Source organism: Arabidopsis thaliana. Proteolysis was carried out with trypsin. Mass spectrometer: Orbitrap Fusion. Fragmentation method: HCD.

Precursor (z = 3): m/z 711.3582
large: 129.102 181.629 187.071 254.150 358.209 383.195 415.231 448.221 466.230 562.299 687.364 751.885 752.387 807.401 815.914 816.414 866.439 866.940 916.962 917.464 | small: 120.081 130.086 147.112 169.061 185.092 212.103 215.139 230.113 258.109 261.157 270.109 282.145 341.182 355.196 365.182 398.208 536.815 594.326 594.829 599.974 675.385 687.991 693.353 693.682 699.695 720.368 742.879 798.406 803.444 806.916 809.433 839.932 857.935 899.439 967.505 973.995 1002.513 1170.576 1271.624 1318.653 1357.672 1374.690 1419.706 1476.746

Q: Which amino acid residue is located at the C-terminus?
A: Lysine, symbol K.

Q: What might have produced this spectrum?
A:
1. EGLTTQEGEDRIQIFGPNK | 0.99

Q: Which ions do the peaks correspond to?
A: 120.08: imm. F, 129.10: y1-H2O, 130.09: y1-NH3, 147.11: y1, 169.06: b2-H2O, 187.07: b2, 212.10: int PN, 215.14: int LT, 230.11: int TQ, 258.11: int QE, 261.16: y2, 282.15: b3-H2O, 341.18: y3-NH3, 358.21: y3, 383.20: b4-H2O, 398.21: y4-NH3, 415.23: y4, 536.82: y9++, 562.30: y5, 594.33: y10++, 675.39: y6, 687.36: y12++, 742.88: y13-H2O++, 751.89: y13++, 752.39: y13++ iso1, 803.44: y7, 806.92: y14-H2O++, 807.40: y14-NH3++, 815.91: y14++, 816.41: y14++ iso1, 866.44: y15++, 866.94: y15++ iso1, 916.96: y16++, 917.46: y16++ iso1

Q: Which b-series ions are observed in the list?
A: b2.

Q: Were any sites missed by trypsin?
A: Total missed: 1 (after R11).

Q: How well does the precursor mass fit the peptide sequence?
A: The calculated m/z is 711.3588, so the error is -0.8 ppm.

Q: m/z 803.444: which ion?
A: The identity of the m/z 803.444 peak is y7: the last 7 residues (QIFGPNK), charge 1+.